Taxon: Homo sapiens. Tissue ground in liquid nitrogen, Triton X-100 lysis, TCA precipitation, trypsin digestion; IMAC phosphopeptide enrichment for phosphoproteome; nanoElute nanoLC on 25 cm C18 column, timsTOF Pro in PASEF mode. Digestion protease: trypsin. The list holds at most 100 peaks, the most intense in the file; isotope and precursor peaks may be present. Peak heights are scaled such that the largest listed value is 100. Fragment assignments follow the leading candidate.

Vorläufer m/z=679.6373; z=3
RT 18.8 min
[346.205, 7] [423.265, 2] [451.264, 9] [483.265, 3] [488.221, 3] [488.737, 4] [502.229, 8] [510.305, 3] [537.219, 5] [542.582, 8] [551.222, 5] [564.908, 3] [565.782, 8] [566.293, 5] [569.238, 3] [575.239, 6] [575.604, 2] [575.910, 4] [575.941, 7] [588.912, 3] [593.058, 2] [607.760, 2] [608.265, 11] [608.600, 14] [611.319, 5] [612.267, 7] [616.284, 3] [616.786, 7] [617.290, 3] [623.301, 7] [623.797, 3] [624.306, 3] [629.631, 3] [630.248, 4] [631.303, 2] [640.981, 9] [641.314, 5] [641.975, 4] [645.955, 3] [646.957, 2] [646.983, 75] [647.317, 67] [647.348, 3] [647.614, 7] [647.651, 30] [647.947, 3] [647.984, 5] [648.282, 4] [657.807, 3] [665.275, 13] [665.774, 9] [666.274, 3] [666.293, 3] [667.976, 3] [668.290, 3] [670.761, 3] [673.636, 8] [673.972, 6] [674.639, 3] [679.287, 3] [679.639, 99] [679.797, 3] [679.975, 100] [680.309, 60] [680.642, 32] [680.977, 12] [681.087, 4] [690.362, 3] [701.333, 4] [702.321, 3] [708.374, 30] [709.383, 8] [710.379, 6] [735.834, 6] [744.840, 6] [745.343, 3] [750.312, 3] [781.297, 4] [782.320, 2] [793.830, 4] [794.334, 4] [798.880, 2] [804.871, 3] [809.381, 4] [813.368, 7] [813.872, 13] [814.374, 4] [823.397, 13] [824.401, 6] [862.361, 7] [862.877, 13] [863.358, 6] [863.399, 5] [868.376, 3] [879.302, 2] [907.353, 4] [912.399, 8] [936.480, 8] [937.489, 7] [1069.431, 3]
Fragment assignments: y4 346.205, b4 451.264, y5 483.265, b10-H3PO4++ 502.229, b10++ 551.222, y11++ 565.782, y16+++ 575.239, b11++ 607.760, y17+++ 608.265, y17+++ iso1 608.600, y6 611.319, b12-H3PO4++ 616.284, y12++ 623.301, y12++ iso1 623.797, y18+++ 645.955, p-H3PO4+++ 646.983, p-H3PO4+++ iso1 647.317, p-H3PO4+++ iso2 647.651, p-H3PO4+++ iso3 647.984, y13-H3PO4++ 657.807, b12++ 665.275, b12++ iso1 665.774, b12++ iso2 666.274, p-H2O+++ 673.636, p-H2O+++ iso1 673.972, p+++ 679.639, p+++ iso1 679.975, p+++ iso2 680.309, p+++ iso3 680.642, y14-H3PO4++ 701.333, y7 708.374, y7 iso1 709.383, y15-H3PO4++ 744.840, y15-H3PO4++ iso1 745.343, y14++ 750.312, y15++ 793.830, y15++ iso1 794.334, b8-H3PO4 809.381, y16-H3PO4++ 813.368, y16-H3PO4++ iso1 813.872, y16-H3PO4++ iso2 814.374, y8 823.397, y8 iso1 824.401, y16++ 862.361, b8 907.353, y9 936.480, y9 iso1 937.489
ID: TLVHSSS[Phospho]DGHIDPQHAAGK (fairly confident, 85%) or TLVHSS[Phospho]SDGHIDPQHAAGK (doubtful, 15%)
Matched intensity: 77%; Backbone bonds with an ion: 13 of 18; Protein: TGF-beta-activated kinase 1 and MAP3K7-binding protein 3 (TAB3, Q8N5C8); Residues: 97-115; Species: Homo sapiens; Precursor neutral mass: 2035.890 Da; Residues whose order the peaks leave open: S6-S7, G9-H10, A16-K19